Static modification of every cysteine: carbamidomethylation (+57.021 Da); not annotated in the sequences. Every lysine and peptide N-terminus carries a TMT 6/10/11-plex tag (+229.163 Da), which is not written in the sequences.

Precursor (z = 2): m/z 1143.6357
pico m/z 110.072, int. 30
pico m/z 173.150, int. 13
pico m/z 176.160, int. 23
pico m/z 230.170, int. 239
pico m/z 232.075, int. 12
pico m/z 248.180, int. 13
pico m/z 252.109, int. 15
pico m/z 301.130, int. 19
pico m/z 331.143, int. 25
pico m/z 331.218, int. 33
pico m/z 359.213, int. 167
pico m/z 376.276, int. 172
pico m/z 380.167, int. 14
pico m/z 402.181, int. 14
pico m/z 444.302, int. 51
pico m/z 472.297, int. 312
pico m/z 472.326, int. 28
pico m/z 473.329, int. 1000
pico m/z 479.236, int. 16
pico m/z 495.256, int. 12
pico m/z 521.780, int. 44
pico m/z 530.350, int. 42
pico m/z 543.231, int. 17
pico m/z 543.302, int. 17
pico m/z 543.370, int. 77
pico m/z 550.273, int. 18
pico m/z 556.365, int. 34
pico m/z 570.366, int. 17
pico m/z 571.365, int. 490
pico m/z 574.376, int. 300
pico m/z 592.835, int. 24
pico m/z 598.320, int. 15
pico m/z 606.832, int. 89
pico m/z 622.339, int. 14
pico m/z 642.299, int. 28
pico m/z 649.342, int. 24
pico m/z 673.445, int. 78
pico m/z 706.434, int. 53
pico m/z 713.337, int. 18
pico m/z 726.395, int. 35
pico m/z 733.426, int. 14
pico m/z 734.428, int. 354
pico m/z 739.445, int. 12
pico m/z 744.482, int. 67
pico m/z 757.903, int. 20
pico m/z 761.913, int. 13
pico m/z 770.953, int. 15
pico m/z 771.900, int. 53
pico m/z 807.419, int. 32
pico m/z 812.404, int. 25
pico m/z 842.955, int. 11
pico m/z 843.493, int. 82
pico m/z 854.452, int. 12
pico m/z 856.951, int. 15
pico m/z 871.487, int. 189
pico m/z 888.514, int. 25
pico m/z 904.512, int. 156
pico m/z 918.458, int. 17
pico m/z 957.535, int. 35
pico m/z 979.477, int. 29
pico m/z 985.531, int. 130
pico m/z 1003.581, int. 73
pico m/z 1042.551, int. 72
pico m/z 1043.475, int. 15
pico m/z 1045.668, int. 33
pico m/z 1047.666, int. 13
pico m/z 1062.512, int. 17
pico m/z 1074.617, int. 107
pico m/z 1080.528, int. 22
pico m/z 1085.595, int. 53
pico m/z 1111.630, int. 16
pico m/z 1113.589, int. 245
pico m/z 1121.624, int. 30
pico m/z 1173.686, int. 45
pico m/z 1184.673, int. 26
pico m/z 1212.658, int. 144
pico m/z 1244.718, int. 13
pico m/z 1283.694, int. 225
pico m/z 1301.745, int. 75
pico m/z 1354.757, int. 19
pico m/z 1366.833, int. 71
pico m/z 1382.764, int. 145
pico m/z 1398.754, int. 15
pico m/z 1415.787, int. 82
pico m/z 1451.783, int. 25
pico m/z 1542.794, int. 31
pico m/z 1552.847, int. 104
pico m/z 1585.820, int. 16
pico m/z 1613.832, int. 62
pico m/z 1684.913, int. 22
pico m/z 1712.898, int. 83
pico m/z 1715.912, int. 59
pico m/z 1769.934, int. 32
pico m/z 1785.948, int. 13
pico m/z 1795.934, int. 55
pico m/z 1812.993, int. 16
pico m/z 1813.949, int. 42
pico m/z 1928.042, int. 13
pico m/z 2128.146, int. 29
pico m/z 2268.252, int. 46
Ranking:
#1 ELVYHNGAVAVCAVTPK, 99%
Modifications: only the fixed ones
Molecular formula: C97[13C]8H170N24[15N]2O28S
Backbone bonds with an ion: 16 of 16
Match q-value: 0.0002
Order not fixed by the main ion series: none
Ion assignments: immonium H 110.072 | cleaved tag 230.170 | int. CA 232.075 | int. HN 252.109 | int. YH 301.130 | int. AVC 331.143 | a1 331.218 | b1 359.213 | y1 376.276 | int. HNGA 380.167 | int. AVCA 402.181 | a2 444.302 | b2 472.297 | y2 473.329 | a3 543.370 | y3-H2O 556.365 | b3 571.365 | y3 574.376 | b9-NH3++ 598.320 | b9++ 606.832 | y4 673.445 | a4 706.434 | b4 734.428 | y5 744.482 | b12++ 771.900 | b13++ 807.419 | a5 843.493 | b14++ 856.951 | b5 871.487 | y6 904.512 | a6 957.535 | b6 985.531 | y7 1003.581 | b7 1042.551 | y8 1074.617 | a8 1085.595 | b8 1113.589 | y9 1173.686 | b9 1212.658 | y10 1244.718 | b10 1283.694 | y11 1301.745 | b11 1382.764 | y12-NH3 1398.754 | y12 1415.787 | b12 1542.794 | y13 1552.847 | b13 1613.832 | a14 1684.913 | b14 1712.898 | y14 1715.912 | a15 1785.948 | b15-H2O 1795.934 | b15 1813.949

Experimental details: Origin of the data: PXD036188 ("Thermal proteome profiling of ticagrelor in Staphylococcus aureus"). Sampled organism(s): Staphylococcus aureus. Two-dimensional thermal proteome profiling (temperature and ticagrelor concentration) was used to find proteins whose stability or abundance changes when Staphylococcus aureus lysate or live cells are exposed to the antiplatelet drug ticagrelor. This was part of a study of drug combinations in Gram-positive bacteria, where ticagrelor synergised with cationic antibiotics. Recorded for this sample: tmt mix: ticagrelor doses and temperatures (2D thermal proteome profiling). Digest: trypsin. The mass spectrometer used for acquisition was Q Exactive.